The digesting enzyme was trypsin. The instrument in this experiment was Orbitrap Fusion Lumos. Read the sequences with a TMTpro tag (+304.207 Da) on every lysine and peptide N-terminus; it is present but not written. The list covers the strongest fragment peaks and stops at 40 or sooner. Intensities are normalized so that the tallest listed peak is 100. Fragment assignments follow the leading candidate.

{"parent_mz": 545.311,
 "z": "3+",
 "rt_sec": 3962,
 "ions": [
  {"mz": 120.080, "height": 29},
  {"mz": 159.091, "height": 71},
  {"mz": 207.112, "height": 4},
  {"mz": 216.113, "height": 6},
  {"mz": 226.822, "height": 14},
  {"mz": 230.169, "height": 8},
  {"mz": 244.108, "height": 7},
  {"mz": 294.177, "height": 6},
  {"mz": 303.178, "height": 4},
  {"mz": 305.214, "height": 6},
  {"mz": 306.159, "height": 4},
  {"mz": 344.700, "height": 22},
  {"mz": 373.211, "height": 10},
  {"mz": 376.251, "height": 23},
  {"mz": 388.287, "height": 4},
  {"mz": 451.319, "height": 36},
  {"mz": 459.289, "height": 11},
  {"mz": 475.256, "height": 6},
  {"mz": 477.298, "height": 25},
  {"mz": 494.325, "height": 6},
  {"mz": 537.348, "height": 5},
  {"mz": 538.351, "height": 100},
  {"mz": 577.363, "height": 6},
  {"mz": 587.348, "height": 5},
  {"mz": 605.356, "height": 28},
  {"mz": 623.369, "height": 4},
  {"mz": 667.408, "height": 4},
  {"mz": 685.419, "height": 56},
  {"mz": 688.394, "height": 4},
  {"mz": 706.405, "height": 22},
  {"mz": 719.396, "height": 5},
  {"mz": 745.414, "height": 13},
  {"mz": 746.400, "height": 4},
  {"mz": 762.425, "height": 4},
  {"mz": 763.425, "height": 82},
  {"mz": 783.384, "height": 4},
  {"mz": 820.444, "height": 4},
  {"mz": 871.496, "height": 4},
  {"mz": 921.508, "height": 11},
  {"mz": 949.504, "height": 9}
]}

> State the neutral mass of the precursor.
First m/z − 1.00728, then × 3: 1632.911 Da.

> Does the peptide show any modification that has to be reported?
Modifications to report: none.

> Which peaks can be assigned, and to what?
y1 = 451.32, y2 = 538.35, y3 = 685.42, y4 = 871.50, b1 = 376.25, b2 = 477.30, b3 = 605.36, b4 = 706.41, b5 = 763.43, b6 = 949.50, y3-H2O = 667.41, b2-H2O = 459.29, b3-H2O = 587.35, b4-H2O = 688.39, b5-H2O = 745.41, b5-NH3 = 746.40, a3 = 577.36, a6 = 921.51, int GW-CO = 216.11, int GW = 244.11, imm. F = 120.08, imm. W = 159.09, whole tag = 305.21

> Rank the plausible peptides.
ATQTGWFSK [secure, 99%]

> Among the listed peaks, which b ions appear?
b1, b2, b3, b4, b5 and b6.

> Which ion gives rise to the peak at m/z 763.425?
m/z 763.425: b5, the first 5 residues (ATQTG), charge 1+.